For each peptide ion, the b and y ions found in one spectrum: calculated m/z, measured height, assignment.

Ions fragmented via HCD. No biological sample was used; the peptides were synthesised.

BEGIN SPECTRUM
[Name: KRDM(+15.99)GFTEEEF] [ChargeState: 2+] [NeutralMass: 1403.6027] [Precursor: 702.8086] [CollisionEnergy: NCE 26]
# m/z | rel. int. % | annotation
166.086 | 21 | y1
295.129 | 7 | y2
400.230 | 10 | b3
491.227 | 18 | b8(2+)
555.748 | 42 | b9(2+)
620.269 | 100 | b10(2+)
981.446 | 10 | b8
END SPECTRUM

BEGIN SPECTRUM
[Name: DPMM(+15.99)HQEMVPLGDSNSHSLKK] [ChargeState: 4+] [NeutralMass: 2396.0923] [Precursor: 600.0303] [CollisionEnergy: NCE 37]
# m/z | rel. int. % | annotation
147.113 | 100 | y1
213.087 | 41 | b2
275.208 | 29 | y2
344.127 | 53 | b3
388.292 | 17 | y3
443.165 | 36 | b7(2+)
450.749 | 14 | y8(2+)
475.324 | 36 | y4
536.773 | 18 | y10(2+)
593.315 | 50 | y11(2+)
612.383 | 28 | y5
641.841 | 48 | y12(2+)
885.323 | 43 | b7
900.490 | 33 | y8
1015.517 | 38 | y9
1016.363 | 27 | b8
1072.538 | 52 | y10
1185.622 | 19 | y11
END SPECTRUM

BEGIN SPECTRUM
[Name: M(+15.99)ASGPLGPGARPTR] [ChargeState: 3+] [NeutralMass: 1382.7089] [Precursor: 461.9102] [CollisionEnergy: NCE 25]
# m/z | rel. int. % | annotation
175.119 | 1 | y1
219.080 | 21 | b2
306.112 | 4 | b3
329.193 | 1 | y6(2+)
363.133 | 1 | b4
373.219 | 1 | y3
377.720 | 4 | y7(2+)
406.230 | 21 | y8(2+)
462.772 | 4 | y9(2+)
511.299 | 21 | y10(2+)
539.809 | 45 | y11(2+)
573.270 | 1 | b6
583.325 | 100 | y12(2+)
618.844 | 21 | y13(2+)
630.292 | 1 | b7
754.432 | 1 | y7
811.453 | 1 | y8
END SPECTRUM

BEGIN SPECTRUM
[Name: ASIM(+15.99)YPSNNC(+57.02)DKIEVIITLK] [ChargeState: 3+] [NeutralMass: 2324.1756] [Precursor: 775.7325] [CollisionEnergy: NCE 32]
# m/z | rel. int. % | annotation
147.113 | 17 | y1
159.076 | 4 | b2
260.197 | 13 | y2
272.160 | 12 | b3
361.245 | 26 | y3
419.196 | 17 | b4
474.329 | 10 | y4
582.259 | 5 | b5
587.413 | 6 | y5
686.481 | 4 | y6
766.344 | 3 | b7
780.427 | 5 | y13(2+)
815.524 | 5 | y7
823.943 | 9 | y14(2+)
872.469 | 100 | y15(2+)
928.608 | 7 | y8
954.001 | 31 | y16(2+)
1027.518 | 12 | y17(2+)
1056.703 | 5 | y9
END SPECTRUM

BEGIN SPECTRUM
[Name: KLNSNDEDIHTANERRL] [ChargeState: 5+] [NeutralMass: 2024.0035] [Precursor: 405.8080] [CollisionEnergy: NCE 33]
# m/z | rel. int. % | annotation
132.102 | 23 | y1
178.618 | 1 | b3(2+)
222.656 | 8 | y3(2+)
242.186 | 14 | b2
288.203 | 4 | y2
332.849 | 49 | y8(3+)
344.198 | 5 | y5(2+)
356.229 | 11 | b3
370.544 | 13 | y9(3+)
379.717 | 13 | y6(2+)
408.886 | 14 | y10(3+)
430.241 | 79 | y7(2+)
443.261 | 9 | b4
444.304 | 5 | y3
451.901 | 3 | y11(3+)
484.895 | 3 | b13(3+)
498.770 | 100 | y8(2+)
555.312 | 23 | y9(2+)
557.304 | 3 | b5
612.826 | 29 | y10(2+)
677.347 | 5 | y11(2+)
END SPECTRUM

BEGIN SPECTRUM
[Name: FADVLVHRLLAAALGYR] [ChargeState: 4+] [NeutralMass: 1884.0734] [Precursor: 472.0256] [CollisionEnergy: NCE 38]
# m/z | rel. int. % | annotation
169.595 | 1 | y2(2+)
175.119 | 35 | y1
219.113 | 16 | b2
254.648 | 3 | y4(2+)
334.140 | 36 | b3
338.182 | 12 | y2
395.204 | 100 | y3
433.208 | 8 | b4
469.764 | 18 | b8(2+)
508.288 | 45 | y4
526.306 | 14 | b9(2+)
546.292 | 4 | b5
552.338 | 9 | y10(2+)
579.325 | 25 | y5
582.848 | 9 | b10(2+)
618.367 | 10 | b11(2+)
620.867 | 31 | y11(2+)
650.362 | 14 | y6
653.885 | 3 | b12(2+)
670.401 | 40 | y12(2+)
721.399 | 17 | y7
726.944 | 33 | y13(2+)
776.478 | 6 | y14(2+)
833.991 | 3 | y15(2+)
834.483 | 13 | y8
938.521 | 1 | b8
947.567 | 13 | y9
END SPECTRUM

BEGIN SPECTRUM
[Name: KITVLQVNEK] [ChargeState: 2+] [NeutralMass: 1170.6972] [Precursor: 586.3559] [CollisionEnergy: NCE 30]
# m/z | rel. int. % | annotation
147.113 | 7 | y1
242.186 | 15 | b2
276.155 | 4 | y2
342.226 | 1 | b6(2+)
343.234 | 4 | b3
390.198 | 14 | y3
442.302 | 3 | b4
489.267 | 12 | y4
555.386 | 4 | b5
617.325 | 15 | y5
683.445 | 3 | b6
730.409 | 31 | y6
782.513 | 4 | b7
829.478 | 19 | y7
930.525 | 100 | y8
1025.599 | 4 | b9
1043.609 | 27 | y9
END SPECTRUM

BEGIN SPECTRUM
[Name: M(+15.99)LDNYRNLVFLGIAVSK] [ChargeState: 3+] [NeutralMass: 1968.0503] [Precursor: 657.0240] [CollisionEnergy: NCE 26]
# m/z | rel. int. % | annotation
147.113 | 4 | y1
234.145 | 5 | y2
261.127 | 5 | b2
462.206 | 24 | b7(2+)
518.748 | 70 | b8(2+)
568.282 | 51 | b9(2+)
574.356 | 59 | y6
641.816 | 24 | b10(2+)
658.906 | 6 | y12(2+)
687.440 | 33 | y7
797.459 | 16 | y14(2+)
818.929 | 5 | b14(2+)
834.508 | 100 | y8
854.973 | 61 | y15(2+)
911.515 | 14 | y16(2+)
923.404 | 6 | b7
933.577 | 23 | y9
1036.488 | 25 | b8
1135.556 | 16 | b9
1282.625 | 8 | b10
END SPECTRUM

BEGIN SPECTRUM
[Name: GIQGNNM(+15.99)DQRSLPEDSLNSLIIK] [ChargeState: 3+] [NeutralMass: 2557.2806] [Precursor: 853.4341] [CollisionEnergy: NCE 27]
# m/z | rel. int. % | annotation
147.113 | 9 | y1
171.113 | 9 | b2
299.171 | 18 | b3
609.270 | 12 | b11(2+)
614.843 | 81 | y11(2+)
665.812 | 16 | b12(2+)
687.440 | 8 | y6
887.556 | 12 | y8
914.494 | 13 | y16(2+)
936.431 | 12 | b17(2+)
1002.583 | 10 | y9
1045.033 | 14 | y18(2+)
1102.055 | 7 | y19(2+)
1130.566 | 56 | y20(2+)
1194.595 | 20 | y21(2+)
1228.678 | 100 | y11
1330.617 | 19 | b12
END SPECTRUM

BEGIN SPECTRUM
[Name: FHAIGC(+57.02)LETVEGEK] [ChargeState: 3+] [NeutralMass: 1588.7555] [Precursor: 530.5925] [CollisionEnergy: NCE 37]
# m/z | rel. int. % | annotation
147.113 | 39 | y1
263.642 | 2 | b5(2+)
276.155 | 14 | y2
281.148 | 3 | y5(2+)
285.135 | 95 | b2
331.671 | 1 | y6(2+)
333.177 | 96 | y3
343.658 | 6 | b6(2+)
356.172 | 95 | b3
400.200 | 1 | b7(2+)
462.219 | 86 | y4
469.256 | 35 | b4
515.245 | 2 | b9(2+)
526.277 | 36 | b5
561.288 | 45 | y5
653.321 | 1 | y12(2+)
662.336 | 100 | y6
686.308 | 87 | b6
791.378 | 43 | y7
799.392 | 18 | b7
904.462 | 8 | y8
928.435 | 4 | b8
1029.482 | 1 | b9
END SPECTRUM

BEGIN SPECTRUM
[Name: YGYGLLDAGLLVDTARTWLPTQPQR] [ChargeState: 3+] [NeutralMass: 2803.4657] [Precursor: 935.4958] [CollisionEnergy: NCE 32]
# m/z | rel. int. % | annotation
175.119 | 14 | y1
221.092 | 15 | b2
384.155 | 4 | b3
400.230 | 2 | y3
441.177 | 8 | b4
528.289 | 3 | y4
554.261 | 7 | b5
667.345 | 3 | b6
727.897 | 31 | y12(2+)
785.410 | 11 | y13(2+)
834.944 | 12 | y14(2+)
891.487 | 24 | y15(2+)
948.029 | 11 | y16(2+)
976.539 | 50 | y17(2+)
1012.058 | 57 | y18(2+)
1069.571 | 100 | y19(2+)
1126.113 | 83 | y20(2+)
1126.600 | 79 | y9
1182.655 | 15 | y21(2+)
1211.166 | 36 | y22(2+)
1321.208 | 4 | y24(2+)
END SPECTRUM